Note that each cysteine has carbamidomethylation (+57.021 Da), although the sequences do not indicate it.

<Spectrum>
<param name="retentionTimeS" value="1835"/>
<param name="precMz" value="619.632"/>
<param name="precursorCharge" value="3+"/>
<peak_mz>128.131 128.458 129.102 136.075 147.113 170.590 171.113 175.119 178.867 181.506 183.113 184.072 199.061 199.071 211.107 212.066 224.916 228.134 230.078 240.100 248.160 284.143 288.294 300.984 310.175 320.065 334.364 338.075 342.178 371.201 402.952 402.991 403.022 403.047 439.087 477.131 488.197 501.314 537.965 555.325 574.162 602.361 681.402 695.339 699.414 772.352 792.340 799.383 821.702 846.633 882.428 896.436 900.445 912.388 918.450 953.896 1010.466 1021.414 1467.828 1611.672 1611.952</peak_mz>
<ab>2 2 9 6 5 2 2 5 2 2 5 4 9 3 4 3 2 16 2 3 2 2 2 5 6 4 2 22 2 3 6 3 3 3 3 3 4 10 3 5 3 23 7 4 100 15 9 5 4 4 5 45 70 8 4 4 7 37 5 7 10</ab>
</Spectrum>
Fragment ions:
136.075: immonium Y
175.119: y1
212.066: b2-H2O
230.078: b2
371.201: y3-NH3
501.314: y4
602.361: y5
681.402: y6-H2O
699.414: y6
1021.414: b8
Putative IDs: {"NDTRPCYNHPTINVR": "secure, 99%"}
Elemental formula: C77H121N27O25S
Source protein: Putative 40s ribosomal protein S10 (G4VIL3)
Residues: 25-39
Species: Schistosoma mansoni

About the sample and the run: Species: Schistosoma mansoni. Experimental condition: material: esophageal fragment of adult worm; time: adult, 45 days after mouse infection. The proteins were cleaved with trypsin. The instrument used was Q Exactive HF.